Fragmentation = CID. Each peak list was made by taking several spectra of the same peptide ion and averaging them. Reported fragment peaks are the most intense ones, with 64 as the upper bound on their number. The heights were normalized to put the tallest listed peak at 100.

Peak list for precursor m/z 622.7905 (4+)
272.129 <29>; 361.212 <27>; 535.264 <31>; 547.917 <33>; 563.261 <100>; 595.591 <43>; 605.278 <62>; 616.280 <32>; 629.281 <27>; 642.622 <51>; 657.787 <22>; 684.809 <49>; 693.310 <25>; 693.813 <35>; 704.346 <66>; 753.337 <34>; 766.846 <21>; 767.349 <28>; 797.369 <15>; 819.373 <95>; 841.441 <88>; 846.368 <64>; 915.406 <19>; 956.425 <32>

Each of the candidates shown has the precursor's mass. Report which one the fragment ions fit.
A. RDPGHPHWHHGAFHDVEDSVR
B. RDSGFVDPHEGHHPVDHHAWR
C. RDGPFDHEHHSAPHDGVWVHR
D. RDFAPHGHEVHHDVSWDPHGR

Which one? A, RDPGHPHWHHGAFHDVEDSVR. Count the b and y ions that match: 18 for A, 4 for B, 3 for C and 2 for D.

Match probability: 0.99
Matched peaks:
361.212,y(3)
605.278,y(5)
704.346,y(6)
819.373,y(7)
956.425,y(8)
616.280,y(11)^2
684.809,y(12)^2
753.337,y(13)^2
846.368,y(14)^2
642.622,y(16)^3
272.129,b(2)
563.261,b(5)
797.369,b(7)
629.281,b(10)^2
657.787,b(11)^2
693.310,b(12)^2
766.846,b(13)^2
595.591,b(15)^3
535.264,a(5)
693.813,b(12)^2 13C
767.349,b(13)^2 13C